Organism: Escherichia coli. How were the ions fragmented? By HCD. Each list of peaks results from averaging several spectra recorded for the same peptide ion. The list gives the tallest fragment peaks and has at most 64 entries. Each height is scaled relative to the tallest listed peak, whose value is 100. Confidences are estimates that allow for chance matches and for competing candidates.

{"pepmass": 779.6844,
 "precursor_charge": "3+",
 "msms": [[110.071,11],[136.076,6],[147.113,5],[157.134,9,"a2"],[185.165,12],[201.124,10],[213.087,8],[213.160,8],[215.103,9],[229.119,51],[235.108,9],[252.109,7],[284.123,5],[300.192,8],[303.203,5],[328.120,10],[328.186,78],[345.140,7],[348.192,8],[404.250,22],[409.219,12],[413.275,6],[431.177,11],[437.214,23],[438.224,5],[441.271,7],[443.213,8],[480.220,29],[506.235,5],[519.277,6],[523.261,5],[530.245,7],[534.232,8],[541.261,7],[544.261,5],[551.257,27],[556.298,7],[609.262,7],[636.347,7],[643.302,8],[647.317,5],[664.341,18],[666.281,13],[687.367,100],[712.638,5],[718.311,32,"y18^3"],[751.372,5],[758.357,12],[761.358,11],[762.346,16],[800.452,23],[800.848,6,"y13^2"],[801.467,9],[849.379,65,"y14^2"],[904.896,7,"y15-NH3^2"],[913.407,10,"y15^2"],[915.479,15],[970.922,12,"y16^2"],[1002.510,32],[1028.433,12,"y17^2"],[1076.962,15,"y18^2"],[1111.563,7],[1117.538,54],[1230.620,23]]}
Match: LAPDDQPWEMGFAASREC[Carbamidomethyl]TR (prob. 90%)
Molecular formula: C99H149N29O33S2
Matched intensity: 17%
Bonds covered: 6 of 19
Order not fixed by the main ion series: L1-A2, W8-R20